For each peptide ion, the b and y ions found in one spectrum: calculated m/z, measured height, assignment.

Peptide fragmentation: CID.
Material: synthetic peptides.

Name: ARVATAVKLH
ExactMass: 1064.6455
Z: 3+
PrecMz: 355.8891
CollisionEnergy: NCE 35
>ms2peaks
{"mz": 156.077, "int": 48} y1
{"mz": 199.629, "int": 7} b4^2+
{"mz": 228.146, "int": 11} b2
{"mz": 248.666, "int": 55} y4^2+
{"mz": 250.153, "int": 16} b5^2+
{"mz": 269.161, "int": 43} y2
{"mz": 284.184, "int": 45} y5^2+
{"mz": 285.672, "int": 10} b6^2+
{"mz": 327.214, "int": 12} b3
{"mz": 334.708, "int": 22} y6^2+
{"mz": 335.206, "int": 23} b7^2+
{"mz": 370.227, "int": 6} y7^2+
{"mz": 397.256, "int": 100} y3
{"mz": 398.251, "int": 64} b4
{"mz": 399.253, "int": 13} b8^2+
{"mz": 419.761, "int": 8} y8^2+
{"mz": 455.795, "int": 47} b9^2+
{"mz": 496.324, "int": 91} y4
{"mz": 497.811, "int": 27} y9^2+
{"mz": 499.299, "int": 44} b5
{"mz": 567.361, "int": 37} y5
{"mz": 570.336, "int": 75} b6
{"mz": 668.409, "int": 6} y6
{"mz": 669.404, "int": 23} b7
{"mz": 797.499, "int": 2} b8

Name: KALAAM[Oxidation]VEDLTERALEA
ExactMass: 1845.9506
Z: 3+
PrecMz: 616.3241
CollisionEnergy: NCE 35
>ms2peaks
{"mz": 219.098, "int": 3} y2
{"mz": 332.182, "int": 2} y3
{"mz": 529.781, "int": 4} b10^2+
{"mz": 559.320, "int": 2} y5
{"mz": 580.305, "int": 17} b11^2+
{"mz": 602.333, "int": 2} b6
{"mz": 688.362, "int": 2} y6
{"mz": 722.877, "int": 8} b13^2+
{"mz": 758.395, "int": 23} b14^2+
{"mz": 789.410, "int": 3} y7
{"mz": 814.937, "int": 100} b15^2+
{"mz": 830.444, "int": 1} b8
{"mz": 879.459, "int": 42} b16^2+

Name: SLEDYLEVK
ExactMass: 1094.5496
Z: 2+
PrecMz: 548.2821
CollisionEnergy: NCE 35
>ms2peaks
{"mz": 201.123, "int": 20} b2
{"mz": 246.181, "int": 5} y2
{"mz": 330.166, "int": 5} b3
{"mz": 375.224, "int": 9} y3
{"mz": 445.193, "int": 4} b4
{"mz": 448.224, "int": 5} y7^2+
{"mz": 488.308, "int": 7} y4
{"mz": 504.766, "int": 8} y8^2+
{"mz": 608.256, "int": 3} b5
{"mz": 651.371, "int": 6} y5
{"mz": 721.340, "int": 6} b6
{"mz": 766.398, "int": 28} y6
{"mz": 850.383, "int": 6} b7
{"mz": 895.441, "int": 100} y7
{"mz": 949.451, "int": 6} b8

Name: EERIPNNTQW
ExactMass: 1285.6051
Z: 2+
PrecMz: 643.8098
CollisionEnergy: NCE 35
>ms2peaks
{"mz": 205.097, "int": 10} y1
{"mz": 259.092, "int": 2} b2
{"mz": 333.156, "int": 11} y2
{"mz": 415.194, "int": 10} b3
{"mz": 427.212, "int": 2} b7^2+
{"mz": 434.203, "int": 8} y3
{"mz": 477.736, "int": 5} b8^2+
{"mz": 514.767, "int": 4} y8^2+
{"mz": 528.278, "int": 86} b4
{"mz": 541.765, "int": 66} b9^2+
{"mz": 548.246, "int": 6} y4
{"mz": 579.289, "int": 3} y9^2+
{"mz": 625.330, "int": 33} b5
{"mz": 662.289, "int": 2} y5
{"mz": 739.373, "int": 7} b6
{"mz": 759.342, "int": 100} y6
{"mz": 853.416, "int": 14} b7
{"mz": 872.426, "int": 8} y7
{"mz": 954.464, "int": 21} b8
{"mz": 1028.527, "int": 6} y8
{"mz": 1082.522, "int": 27} b9

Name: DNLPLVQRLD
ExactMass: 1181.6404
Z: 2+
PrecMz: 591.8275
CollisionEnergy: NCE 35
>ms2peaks
{"mz": 230.077, "int": 24} b2
{"mz": 247.129, "int": 3} y2
{"mz": 315.682, "int": 8} y5^2+
{"mz": 343.161, "int": 17} b3
{"mz": 403.230, "int": 14} y3
{"mz": 420.751, "int": 29} y7^2+
{"mz": 440.214, "int": 3} b4
{"mz": 468.767, "int": 13} b8^2+
{"mz": 477.293, "int": 21} y8^2+
{"mz": 525.309, "int": 25} b9^2+
{"mz": 531.289, "int": 25} y4
{"mz": 534.314, "int": 15} y9^2+
{"mz": 553.298, "int": 9} b5
{"mz": 630.357, "int": 12} y5
{"mz": 652.366, "int": 15} b6
{"mz": 743.441, "int": 5} y6
{"mz": 780.425, "int": 6} b7
{"mz": 840.494, "int": 100} y7
{"mz": 936.526, "int": 7} b8
{"mz": 953.578, "int": 5} y8

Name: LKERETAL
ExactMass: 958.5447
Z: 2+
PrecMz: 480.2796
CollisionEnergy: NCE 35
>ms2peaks
{"mz": 203.139, "int": 7} y2
{"mz": 242.186, "int": 12} b2
{"mz": 304.187, "int": 1} y3
{"mz": 328.690, "int": 2} b5^2+
{"mz": 371.229, "int": 10} b3
{"mz": 379.214, "int": 9} b6^2+
{"mz": 414.732, "int": 89} b7^2+
{"mz": 423.738, "int": 100} y7^2+
{"mz": 527.330, "int": 4} b4
{"mz": 589.330, "int": 19} y5
{"mz": 656.373, "int": 10} b5
{"mz": 718.373, "int": 90} y6
{"mz": 757.420, "int": 10} b6
{"mz": 828.457, "int": 17} b7
{"mz": 846.468, "int": 7} y7

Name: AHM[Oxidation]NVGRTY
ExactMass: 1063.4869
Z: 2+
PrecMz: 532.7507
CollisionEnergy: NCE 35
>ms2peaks
{"mz": 182.081, "int": 5} y1
{"mz": 209.103, "int": 47} b2
{"mz": 283.129, "int": 2} y2
{"mz": 356.139, "int": 25} b3
{"mz": 391.690, "int": 34} b7^2+
{"mz": 428.703, "int": 3} y7^2+
{"mz": 439.230, "int": 9} y3
{"mz": 442.214, "int": 44} b8^2+
{"mz": 470.182, "int": 27} b4
{"mz": 496.251, "int": 49} y4
{"mz": 497.232, "int": 68} y8^2+
{"mz": 569.250, "int": 22} b5
{"mz": 595.320, "int": 13} y5
{"mz": 626.271, "int": 7} b6
{"mz": 709.363, "int": 47} y6
{"mz": 782.373, "int": 3} b7
{"mz": 856.398, "int": 100} y7